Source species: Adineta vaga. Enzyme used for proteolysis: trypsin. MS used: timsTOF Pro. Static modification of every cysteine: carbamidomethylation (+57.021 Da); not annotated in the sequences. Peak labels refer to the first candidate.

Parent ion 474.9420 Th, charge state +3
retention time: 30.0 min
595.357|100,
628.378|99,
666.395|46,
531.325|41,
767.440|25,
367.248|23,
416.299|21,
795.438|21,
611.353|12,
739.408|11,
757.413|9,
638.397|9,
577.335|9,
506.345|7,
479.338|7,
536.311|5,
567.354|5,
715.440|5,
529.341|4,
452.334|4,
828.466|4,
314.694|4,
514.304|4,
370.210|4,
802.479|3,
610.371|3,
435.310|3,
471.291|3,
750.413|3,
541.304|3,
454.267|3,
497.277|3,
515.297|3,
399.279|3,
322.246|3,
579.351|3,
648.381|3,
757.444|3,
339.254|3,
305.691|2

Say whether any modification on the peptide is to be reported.
None.

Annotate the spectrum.
416.299 is y3 +KLR, 531.325 is y4 +D, 628.378 is y5 +P, 314.694 is y5^2, 757.413 is y6 +E, 828.466 is y7 +A, 367.248 is b3 +RPL, 595.357 is b5 +LD, 666.395 is b6 +A, 795.438 is b7 +E, 399.279 is y3-NH3, 514.304 is y4-NH3, 610.371 is y5-H2O, 611.353 is y5-NH3, 305.691 is y5-H2O^2, 739.408 is y6-H2O, 370.210 is y6-H2O^2, 648.381 is b6-H2O, 339.254 is a3, 638.397 is a6, 767.440 is a7, 454.267 is int(PDKL)

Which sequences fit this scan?
RPLLDAEPDKLR - secure

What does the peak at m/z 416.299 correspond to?
At m/z 416.299 the ion is y3, which denotes the last 3 residues (KLR), charge 1+.